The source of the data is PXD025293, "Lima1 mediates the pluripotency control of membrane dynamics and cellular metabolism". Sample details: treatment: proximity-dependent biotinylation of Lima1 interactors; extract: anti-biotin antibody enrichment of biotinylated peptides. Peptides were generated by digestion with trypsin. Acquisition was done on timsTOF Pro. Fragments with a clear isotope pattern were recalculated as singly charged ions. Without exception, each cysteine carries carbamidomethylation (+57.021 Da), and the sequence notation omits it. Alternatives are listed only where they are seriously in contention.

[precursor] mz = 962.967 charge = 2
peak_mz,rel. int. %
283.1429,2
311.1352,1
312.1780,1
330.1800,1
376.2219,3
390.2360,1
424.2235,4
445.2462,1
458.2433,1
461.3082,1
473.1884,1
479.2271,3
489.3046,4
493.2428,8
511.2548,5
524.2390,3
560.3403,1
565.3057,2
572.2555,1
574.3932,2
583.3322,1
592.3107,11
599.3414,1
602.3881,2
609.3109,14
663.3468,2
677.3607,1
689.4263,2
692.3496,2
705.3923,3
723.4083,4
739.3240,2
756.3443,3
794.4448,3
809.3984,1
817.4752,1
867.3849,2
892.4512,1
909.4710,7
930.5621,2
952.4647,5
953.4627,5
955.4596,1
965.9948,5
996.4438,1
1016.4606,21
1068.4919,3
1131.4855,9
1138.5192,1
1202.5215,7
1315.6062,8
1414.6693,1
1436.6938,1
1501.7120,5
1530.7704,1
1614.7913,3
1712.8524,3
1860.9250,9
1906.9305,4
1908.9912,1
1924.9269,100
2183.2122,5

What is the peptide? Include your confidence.
YFLSVLADPYM[Oxidation]PAEHR - 99%

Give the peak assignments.
312.1780: y2
609.3109: y5
756.3443: y6
1016.4606: y8
1131.4855: y9
1202.5215: y10
1315.6062: y11
1414.6693: y12
1501.7120: y13
1614.7913: y14
311.1352: b2
424.2235: b3
511.2548: b4
723.4083: b6
794.4448: b7
909.4710: b8
692.3496: y6-CH4SO
739.3240: y6-NH3
952.4647: y8-CH4SO
1138.5192: y10-CH4SO
493.2428: b4-H2O
592.3107: b5-H2O
705.3923: b6-H2O
283.1429: a2
1924.9269: precursor
953.4627: y8-CH4SO isotope

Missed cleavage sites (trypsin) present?
No site was missed.

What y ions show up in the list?
y2, y5, y6, y8, y9, y10, y11, y12, y13 and y14.

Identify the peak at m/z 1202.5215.
The peak at m/z 1202.5215 is assigned to y10, which represents the last 10 residues (ADPYMPAEHR), charge 1+.